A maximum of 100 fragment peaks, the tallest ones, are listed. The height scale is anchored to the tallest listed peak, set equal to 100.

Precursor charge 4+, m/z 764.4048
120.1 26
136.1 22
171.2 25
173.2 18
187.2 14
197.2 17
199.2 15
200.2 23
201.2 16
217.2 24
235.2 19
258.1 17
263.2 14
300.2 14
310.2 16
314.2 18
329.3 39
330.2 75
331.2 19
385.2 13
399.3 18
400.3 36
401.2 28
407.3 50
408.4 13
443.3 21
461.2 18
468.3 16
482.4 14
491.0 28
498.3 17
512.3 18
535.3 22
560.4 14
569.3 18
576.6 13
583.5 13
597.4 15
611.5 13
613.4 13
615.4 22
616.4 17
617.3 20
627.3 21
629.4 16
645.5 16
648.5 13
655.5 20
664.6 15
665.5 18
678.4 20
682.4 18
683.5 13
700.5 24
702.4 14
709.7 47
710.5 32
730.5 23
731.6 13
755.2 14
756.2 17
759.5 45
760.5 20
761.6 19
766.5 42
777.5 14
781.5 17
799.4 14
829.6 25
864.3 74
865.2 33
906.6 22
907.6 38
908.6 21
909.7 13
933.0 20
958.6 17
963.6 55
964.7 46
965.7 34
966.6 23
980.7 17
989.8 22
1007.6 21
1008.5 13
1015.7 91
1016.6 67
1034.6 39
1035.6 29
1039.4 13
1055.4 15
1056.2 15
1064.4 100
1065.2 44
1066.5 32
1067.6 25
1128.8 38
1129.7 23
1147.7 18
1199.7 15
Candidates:
#1 TDLISVAVEPTDSPVIAQALAGEEIKPGPH | 0.99
Mass error: -0.7 ppm
Observed mass: 3053.590 Da
Assignments:
199.2 b2-H2O
217.2 b2
235.2 y2-H2O
310.2 y3
330.2 b3
407.3 y4
408.4 y4 M+1
443.3 b4
512.3 b5-H2O
535.3 y5
611.5 b6-H2O
629.4 b6
648.5 y6
682.4 b7-H2O
700.5 b7
709.7 y21^3+ or y14^2+
777.5 y7
781.5 b8-H2O
799.4 b8
864.3 y17^2+
906.6 y8
907.6 y18^2+
963.6 y9
1007.6 b10-H2O
1008.5 b10-H2O M+1
1015.7 y20^2+
1034.6 y10
1035.6 y10 M+1
1064.4 y21^2+
1128.8 y22^2+
1147.7 y11

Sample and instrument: The sample was digested using trypsin. The fragmentation method was HCD, and the measurements were made on Orbitrap Fusion. The fragment scans are low resolution (about ±0.5 m/z).